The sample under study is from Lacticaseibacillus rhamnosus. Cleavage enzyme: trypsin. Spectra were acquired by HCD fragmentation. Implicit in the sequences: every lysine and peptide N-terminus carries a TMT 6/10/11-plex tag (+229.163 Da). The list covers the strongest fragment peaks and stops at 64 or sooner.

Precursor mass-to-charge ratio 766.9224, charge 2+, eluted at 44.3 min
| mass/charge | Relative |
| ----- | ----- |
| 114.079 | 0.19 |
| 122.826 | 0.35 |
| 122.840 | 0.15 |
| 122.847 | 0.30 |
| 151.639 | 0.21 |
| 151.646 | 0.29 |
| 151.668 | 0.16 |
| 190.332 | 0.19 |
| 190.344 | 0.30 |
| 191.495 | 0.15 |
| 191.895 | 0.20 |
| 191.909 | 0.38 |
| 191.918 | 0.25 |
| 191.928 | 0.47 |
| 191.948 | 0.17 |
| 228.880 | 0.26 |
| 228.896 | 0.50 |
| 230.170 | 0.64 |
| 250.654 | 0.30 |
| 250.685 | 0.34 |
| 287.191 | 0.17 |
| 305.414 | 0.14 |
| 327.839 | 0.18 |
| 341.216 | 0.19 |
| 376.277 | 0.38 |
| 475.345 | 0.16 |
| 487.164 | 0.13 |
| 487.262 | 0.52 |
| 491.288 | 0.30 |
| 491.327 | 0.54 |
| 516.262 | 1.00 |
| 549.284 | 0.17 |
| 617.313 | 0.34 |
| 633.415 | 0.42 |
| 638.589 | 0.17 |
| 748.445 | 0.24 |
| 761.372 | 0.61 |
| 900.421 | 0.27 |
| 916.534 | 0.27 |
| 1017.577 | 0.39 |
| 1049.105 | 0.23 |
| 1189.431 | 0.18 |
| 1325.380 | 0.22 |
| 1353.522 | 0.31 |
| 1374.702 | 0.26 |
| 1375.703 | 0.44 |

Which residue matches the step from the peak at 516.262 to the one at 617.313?
The residue mass of threonine (T) is 101.048, which matches the gap of 101.051.

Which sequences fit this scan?
GNDTPADSAVK (99%)

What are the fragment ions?
  376.28 y1 +K
  475.35 y2 +V
  633.42 y4 +SA
  748.45 y5 +D
  916.53 y7 +PA
  1017.58 y8 +T
  287.19 b1 +G
  516.26 b3 +ND
  617.31 b4 +T
  900.42 b7 +PAD
  230.17 cleaved tag

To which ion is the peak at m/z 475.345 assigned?
The ion at m/z 475.345 is y2, corresponding to the last 2 residues (VK), charge 1+.

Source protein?
Uncharacterized protein (BWR10_08990, A0A0E3CMF0), residues 51 to 61.